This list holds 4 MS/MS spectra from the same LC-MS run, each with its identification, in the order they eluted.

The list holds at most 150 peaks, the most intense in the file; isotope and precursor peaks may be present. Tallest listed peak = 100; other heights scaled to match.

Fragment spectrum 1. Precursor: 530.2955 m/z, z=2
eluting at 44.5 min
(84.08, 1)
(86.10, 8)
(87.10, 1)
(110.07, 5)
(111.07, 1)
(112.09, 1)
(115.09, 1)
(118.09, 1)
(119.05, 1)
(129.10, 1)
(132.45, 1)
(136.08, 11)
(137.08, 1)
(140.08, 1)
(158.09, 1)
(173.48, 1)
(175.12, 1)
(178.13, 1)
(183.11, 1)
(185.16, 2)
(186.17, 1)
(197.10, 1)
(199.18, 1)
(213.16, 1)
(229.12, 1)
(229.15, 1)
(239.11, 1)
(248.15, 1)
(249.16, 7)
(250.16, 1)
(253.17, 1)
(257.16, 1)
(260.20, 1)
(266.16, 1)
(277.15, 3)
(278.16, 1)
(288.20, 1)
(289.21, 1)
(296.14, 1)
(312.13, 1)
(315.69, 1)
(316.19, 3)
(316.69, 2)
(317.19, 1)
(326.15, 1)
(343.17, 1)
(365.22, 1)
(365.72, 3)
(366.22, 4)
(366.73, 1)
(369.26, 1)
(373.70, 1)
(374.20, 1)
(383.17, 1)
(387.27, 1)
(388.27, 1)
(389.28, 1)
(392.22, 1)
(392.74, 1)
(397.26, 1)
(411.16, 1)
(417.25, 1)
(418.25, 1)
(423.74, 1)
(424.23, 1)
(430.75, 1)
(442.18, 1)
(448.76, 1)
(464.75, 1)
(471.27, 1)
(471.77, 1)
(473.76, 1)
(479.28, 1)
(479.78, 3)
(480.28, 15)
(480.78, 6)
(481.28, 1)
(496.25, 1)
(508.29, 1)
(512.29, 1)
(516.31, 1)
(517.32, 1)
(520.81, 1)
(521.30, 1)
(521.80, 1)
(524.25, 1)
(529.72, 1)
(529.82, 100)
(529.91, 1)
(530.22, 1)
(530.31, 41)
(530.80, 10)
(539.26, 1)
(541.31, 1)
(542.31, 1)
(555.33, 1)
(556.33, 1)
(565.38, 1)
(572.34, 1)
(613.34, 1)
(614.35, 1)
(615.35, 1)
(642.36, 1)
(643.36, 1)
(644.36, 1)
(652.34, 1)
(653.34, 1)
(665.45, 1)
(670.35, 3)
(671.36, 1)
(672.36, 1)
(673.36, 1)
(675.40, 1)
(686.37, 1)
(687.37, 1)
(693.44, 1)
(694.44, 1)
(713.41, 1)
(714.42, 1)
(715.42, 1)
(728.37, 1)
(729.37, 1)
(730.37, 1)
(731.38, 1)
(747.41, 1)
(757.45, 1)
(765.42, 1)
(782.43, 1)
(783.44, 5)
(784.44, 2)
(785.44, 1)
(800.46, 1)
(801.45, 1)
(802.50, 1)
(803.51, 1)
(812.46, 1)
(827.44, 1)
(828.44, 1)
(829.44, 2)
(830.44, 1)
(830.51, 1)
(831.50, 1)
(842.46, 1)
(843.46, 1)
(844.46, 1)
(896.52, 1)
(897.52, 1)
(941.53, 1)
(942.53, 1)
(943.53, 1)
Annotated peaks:
* 260.20 = y2
* 397.26 = y3
* 555.33 = y5
* 670.35 = y6
* 783.44 = y7
* 392.22 = y7++
* 896.52 = y8
* 448.76 = y8++
* 277.15 = b2
* 464.75 = b8++
* 652.34 = y6-H2O
* 765.42 = y7-H2O
* 249.16 = a2
* 296.14 = int GTH
* 411.16 = int DGTH
* 424.23 = int GTHK
* 84.08 = Imm-K-NH3
* 86.10 = Imm-L/I
* 110.07 = Imm-H
* 136.08 = Imm-Y
* 87.10 = Imm-L/I isotope
* 111.07 = Imm-H isotope
* 137.08 = Imm-Y isotope
* 250.16 = a2 isotope
* 278.16 = b2 isotope
* 556.33 = y5 isotope
* 653.34 = y6-H2O isotope
* 671.36 = y6 isotope
* 672.36 = y6 2nd isotope
* 673.36 = y6 3rd isotope
* 784.44 = y7 isotope
* 785.44 = y7 2nd isotope
* 897.52 = y8 isotope
Proposed sequence: YLIDGTHKI (prob. 99%)
Matched intensity: 19%
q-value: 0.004

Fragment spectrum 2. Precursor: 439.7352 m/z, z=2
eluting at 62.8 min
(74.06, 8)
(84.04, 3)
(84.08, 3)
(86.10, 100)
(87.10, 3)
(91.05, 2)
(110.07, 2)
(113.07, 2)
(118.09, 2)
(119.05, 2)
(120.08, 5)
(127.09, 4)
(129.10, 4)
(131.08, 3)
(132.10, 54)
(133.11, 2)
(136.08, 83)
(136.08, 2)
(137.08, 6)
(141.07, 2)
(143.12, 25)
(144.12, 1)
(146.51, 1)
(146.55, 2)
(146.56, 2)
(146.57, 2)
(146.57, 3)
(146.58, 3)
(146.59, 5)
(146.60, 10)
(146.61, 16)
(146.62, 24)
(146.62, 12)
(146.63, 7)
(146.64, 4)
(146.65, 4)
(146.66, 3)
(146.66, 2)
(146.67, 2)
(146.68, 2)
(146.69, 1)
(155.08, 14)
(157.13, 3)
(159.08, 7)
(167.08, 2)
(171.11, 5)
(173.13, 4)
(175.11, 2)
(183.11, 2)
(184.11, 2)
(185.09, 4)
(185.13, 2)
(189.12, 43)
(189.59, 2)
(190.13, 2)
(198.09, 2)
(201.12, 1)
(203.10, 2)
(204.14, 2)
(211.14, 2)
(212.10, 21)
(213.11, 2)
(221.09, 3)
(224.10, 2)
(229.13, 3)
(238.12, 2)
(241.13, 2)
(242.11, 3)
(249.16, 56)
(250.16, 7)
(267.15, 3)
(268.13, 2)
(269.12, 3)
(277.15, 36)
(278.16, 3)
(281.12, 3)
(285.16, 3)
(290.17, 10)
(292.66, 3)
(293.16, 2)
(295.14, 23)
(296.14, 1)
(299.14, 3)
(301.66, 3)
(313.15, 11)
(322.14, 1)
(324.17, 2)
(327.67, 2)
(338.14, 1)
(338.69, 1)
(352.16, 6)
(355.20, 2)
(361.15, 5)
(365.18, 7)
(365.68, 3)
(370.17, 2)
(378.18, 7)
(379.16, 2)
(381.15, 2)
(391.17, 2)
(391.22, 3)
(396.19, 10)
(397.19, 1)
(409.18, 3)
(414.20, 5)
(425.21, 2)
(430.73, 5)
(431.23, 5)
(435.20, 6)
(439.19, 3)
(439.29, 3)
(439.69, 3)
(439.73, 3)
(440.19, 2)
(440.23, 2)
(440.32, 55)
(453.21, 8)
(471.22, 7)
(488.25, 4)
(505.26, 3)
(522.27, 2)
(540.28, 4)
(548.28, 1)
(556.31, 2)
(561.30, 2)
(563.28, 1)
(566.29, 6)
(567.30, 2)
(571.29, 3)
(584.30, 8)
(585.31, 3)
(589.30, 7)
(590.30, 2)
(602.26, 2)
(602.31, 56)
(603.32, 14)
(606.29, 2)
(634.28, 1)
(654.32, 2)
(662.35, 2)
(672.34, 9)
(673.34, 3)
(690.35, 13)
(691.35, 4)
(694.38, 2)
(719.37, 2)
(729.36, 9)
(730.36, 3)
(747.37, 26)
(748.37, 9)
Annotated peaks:
* 132.10 = y1
* 189.12 = y2
* 290.17 = y3
* 391.22 = y4
* 505.26 = y6
* 602.31 = y7
* 277.15 = b2
* 488.25 = b5
* 589.30 = b6
* 690.35 = b7
* 747.37 = b8
* 171.11 = y2-H2O
* 584.30 = y7-H2O
* 571.29 = b6-H2O
* 672.34 = b7-H2O
* 729.36 = b8-H2O
* 249.16 = a2
* 561.30 = a6
* 662.35 = a7
* 719.37 = a8
* 430.73 = precursor-H2O++
* 439.73 = precursor++
* 127.09 = int PG-CO
* 131.08 = int GT-CO
* 141.07 = int GT-H2O
* 155.08 = int PG
* 159.08 = int GT
* 175.11 = int TT-CO
* 185.09 = int TT-H2O
* 203.10 = int TT
* 211.14 = int LP
* 212.10 = int PGG
* 313.15 = int PGGT
* 414.20 = int PGGTT
* 471.22 = int PGGTTG
* 74.06 = Imm-T
* 86.10 = Imm-L/I
* 136.08 = Imm-Y
* 87.10 = Imm-L/I isotope
* 133.11 = y1 isotope
* 137.08 = Imm-Y isotope
* 190.13 = y2 isotope
* 213.11 = int PGG isotope
* 250.16 = a2 isotope
* 278.16 = b2 isotope
* 431.23 = precursor-H2O++ isotope
* 440.23 = precursor++ isotope
* 585.31 = y7-H2O isotope
* 590.30 = b6 isotope
* 603.32 = y7 isotope
* 673.34 = b7-H2O isotope
* 691.35 = b7 isotope
* 730.36 = b8-H2O isotope
* 748.37 = b8 isotope
Proposed sequence: YLPGGTTGL (prob. 99%)
Matched intensity: 63%
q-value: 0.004

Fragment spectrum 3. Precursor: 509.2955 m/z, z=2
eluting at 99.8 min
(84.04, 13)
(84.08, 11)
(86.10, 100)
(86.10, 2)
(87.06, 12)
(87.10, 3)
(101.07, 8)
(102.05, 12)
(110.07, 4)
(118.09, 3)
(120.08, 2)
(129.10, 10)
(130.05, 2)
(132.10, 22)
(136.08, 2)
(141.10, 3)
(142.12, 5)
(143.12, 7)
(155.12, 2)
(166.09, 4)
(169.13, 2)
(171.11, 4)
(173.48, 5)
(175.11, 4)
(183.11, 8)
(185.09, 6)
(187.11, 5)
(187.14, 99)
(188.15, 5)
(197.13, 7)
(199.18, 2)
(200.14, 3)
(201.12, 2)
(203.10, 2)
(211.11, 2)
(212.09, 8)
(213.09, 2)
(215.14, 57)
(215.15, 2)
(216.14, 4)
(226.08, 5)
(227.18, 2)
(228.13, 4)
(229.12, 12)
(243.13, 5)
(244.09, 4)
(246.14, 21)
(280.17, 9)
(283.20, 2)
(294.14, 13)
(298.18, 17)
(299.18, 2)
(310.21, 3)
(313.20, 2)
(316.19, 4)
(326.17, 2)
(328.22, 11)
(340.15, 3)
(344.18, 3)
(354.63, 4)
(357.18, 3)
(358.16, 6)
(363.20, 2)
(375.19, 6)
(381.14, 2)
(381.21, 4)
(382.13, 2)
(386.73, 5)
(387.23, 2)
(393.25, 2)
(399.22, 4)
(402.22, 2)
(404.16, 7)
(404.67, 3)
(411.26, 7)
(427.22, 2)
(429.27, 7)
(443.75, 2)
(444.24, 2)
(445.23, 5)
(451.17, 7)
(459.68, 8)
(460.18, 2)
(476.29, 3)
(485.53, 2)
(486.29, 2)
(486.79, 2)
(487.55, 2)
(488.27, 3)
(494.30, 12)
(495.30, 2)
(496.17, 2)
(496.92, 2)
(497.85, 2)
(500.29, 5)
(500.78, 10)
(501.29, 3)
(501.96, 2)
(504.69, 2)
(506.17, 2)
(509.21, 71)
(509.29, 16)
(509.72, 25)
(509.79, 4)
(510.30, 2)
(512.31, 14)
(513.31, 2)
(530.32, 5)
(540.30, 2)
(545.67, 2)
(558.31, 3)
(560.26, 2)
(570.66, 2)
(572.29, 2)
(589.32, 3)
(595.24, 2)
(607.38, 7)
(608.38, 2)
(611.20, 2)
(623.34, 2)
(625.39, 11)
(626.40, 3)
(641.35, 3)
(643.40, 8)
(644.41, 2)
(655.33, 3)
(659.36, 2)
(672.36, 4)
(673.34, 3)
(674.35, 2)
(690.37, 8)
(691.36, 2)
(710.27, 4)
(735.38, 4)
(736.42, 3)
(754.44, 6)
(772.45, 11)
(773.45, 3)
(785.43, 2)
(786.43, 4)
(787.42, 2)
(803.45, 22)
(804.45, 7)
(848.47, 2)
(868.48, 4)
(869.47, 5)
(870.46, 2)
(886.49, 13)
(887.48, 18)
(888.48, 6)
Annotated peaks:
* 132.10 = y1
* 246.14 = y2
* 375.19 = y3
* 488.27 = y4
* 589.32 = y5
* 690.37 = y6
* 803.45 = y7
* 215.14 = b2
* 328.22 = b3
* 429.27 = b4
* 530.32 = b5
* 643.40 = b6
* 772.45 = b7
* 886.49 = b8
* 228.13 = y2-H2O
* 229.12 = y2-NH3
* 357.18 = y3-H2O
* 358.16 = y3-NH3
* 572.29 = y5-NH3
* 672.36 = y6-H2O
* 673.34 = y6-NH3
* 785.43 = y7-H2O
* 786.43 = y7-NH3
* 197.13 = b2-H2O
* 310.21 = b3-H2O
* 411.26 = b4-H2O
* 512.31 = b5-H2O
* 625.39 = b6-H2O
* 754.44 = b7-H2O
* 868.48 = b8-H2O
* 869.47 = b8-NH3
* 187.14 = a2
* 500.29 = precursor-H2O++
* 500.78 = precursor-NH3++
* 509.29 = precursor++
* 175.11 = int TT-CO
* 185.09 = int TT-H2O
* 199.18 = int II-CO
* 203.10 = int TT
* 226.08 = int EN-H2O
* 227.18 = int II
* 243.13 = int LE
* 244.09 = int EN
* 298.18 = int ITT-H2O
* 316.19 = int ITT
* 326.17 = int TLE-H2O
* 344.18 = int TLE
* 445.23 = int TTLE
* 84.04 = Imm-E-H2O
* 86.10 = Imm-L/I
* 87.06 = Imm-N
* 102.05 = Imm-E
* 87.10 = Imm-L/I isotope
* 188.15 = a2 isotope
* 216.14 = b2 isotope
* 299.18 = int ITT-H2O isotope
* 501.29 = precursor-NH3++ isotope
* 509.79 = precursor++ isotope
* 510.30 = precursor++ 2nd isotope
* 513.31 = b5-H2O isotope
* 626.40 = b6-H2O isotope
* 644.41 = b6 isotope
* 674.35 = y6-NH3 isotope
* 773.45 = b7 isotope
* 787.42 = y7-NH3 isotope
* 804.45 = y7 isotope
* 870.46 = b8-NH3 isotope
Proposed sequence: TIITTLENL (prob. 99%)
Matched intensity: 62%
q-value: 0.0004

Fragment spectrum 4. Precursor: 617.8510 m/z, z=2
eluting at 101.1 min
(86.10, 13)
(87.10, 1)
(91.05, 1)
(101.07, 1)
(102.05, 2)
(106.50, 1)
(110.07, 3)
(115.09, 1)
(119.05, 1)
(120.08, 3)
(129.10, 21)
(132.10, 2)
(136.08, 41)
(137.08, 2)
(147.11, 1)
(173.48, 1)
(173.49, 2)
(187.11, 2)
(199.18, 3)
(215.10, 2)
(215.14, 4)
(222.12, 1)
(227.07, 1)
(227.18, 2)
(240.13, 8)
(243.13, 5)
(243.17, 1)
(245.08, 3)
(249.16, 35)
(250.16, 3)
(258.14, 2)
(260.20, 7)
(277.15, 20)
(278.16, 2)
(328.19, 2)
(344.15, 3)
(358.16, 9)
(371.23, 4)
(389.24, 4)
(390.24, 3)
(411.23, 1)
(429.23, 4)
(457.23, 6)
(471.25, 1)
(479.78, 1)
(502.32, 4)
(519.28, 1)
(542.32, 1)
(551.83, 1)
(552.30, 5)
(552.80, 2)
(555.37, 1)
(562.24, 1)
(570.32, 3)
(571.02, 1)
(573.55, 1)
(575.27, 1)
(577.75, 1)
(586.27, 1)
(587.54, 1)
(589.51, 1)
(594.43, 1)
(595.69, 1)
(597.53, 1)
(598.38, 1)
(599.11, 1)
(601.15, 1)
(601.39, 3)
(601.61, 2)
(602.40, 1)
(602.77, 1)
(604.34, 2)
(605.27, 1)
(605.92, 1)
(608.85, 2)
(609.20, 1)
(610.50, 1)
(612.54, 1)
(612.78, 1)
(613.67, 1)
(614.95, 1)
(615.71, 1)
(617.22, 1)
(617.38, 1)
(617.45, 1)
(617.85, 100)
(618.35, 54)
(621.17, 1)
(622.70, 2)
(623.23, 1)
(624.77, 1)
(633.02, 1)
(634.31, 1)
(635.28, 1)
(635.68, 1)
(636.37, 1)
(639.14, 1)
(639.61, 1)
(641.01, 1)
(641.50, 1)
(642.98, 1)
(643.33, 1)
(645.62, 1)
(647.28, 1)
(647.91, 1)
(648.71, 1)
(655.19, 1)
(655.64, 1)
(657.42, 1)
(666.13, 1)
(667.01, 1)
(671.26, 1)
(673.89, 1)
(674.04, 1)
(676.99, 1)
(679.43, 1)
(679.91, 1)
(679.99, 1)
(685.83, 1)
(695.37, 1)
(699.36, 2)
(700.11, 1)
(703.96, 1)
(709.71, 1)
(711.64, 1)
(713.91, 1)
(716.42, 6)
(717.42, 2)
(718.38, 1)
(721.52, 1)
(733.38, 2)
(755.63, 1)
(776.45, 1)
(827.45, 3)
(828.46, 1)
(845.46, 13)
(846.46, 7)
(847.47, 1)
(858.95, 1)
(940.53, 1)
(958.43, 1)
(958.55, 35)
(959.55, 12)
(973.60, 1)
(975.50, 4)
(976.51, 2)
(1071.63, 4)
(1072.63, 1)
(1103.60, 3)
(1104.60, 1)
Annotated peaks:
* 132.10 = y1
* 260.20 = y2
* 389.24 = y3
* 502.32 = y4
* 601.39 = y5
* 716.42 = y6
* 845.46 = y7
* 958.55 = y8
* 479.78 = y8++
* 1071.63 = y9
* 277.15 = b2
* 519.28 = b4
* 634.31 = b5
* 733.38 = b6
* 975.50 = b8
* 1103.60 = b9
* 552.30 = b9++
* 243.17 = y2-NH3
* 371.23 = y3-H2O
* 827.45 = y7-H2O
* 940.53 = y8-H2O
* 249.16 = a2
* 608.85 = precursor-H2O++
* 617.85 = precursor++
* 187.11 = int DV-CO
* 199.18 = int LL-CO
* 215.10 = int DV
* 215.14 = int LE-CO
* 227.07 = int ED-H2O
* 227.18 = int LL
* 240.13 = int EK-H2O
* 243.13 = int LE
* 245.08 = int ED
* 258.14 = int EK
* 328.19 = int DVI
* 344.15 = int EDV
* 358.16 = int LED
* 457.23 = int LEDV
* 471.25 = int LLED
* 86.10 = Imm-L/I
* 102.05 = Imm-E
* 136.08 = Imm-Y
* 87.10 = Imm-L/I isotope
* 137.08 = Imm-Y isotope
* 250.16 = a2 isotope
* 278.16 = b2 isotope
* 552.80 = b9++ isotope
* 602.40 = y5 isotope
* 618.35 = precursor++ isotope
* 717.42 = y6 isotope
* 828.46 = y7-H2O isotope
* 846.46 = y7 isotope
* 847.47 = y7 2nd isotope
* 959.55 = y8 isotope
* 976.51 = b8 isotope
* 1072.63 = y9 isotope
* 1104.60 = b9 isotope
Proposed sequence: YLLEDVIEKI (prob. 99%)
Matched intensity: 78%
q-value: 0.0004

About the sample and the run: Species: Homo sapiens. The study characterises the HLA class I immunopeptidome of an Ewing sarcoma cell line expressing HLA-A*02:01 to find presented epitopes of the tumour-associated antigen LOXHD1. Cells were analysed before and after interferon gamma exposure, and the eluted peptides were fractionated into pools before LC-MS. Recorded for this sample: run type: fraction series; strain: SK-N-MC expressing HLA-A*02:01; material: cells; health: Ewing sarcoma; treatment: interferon gamma; dose: 100 IU/mL; time: 24 h; extract: HLA class I peptides (bb7.2 immunoprecipitation); fraction: 7. Data were acquired on peptides that had not been treated with a protease. Peptides were fragmented with HCD and the spectra were recorded on Orbitrap Fusion.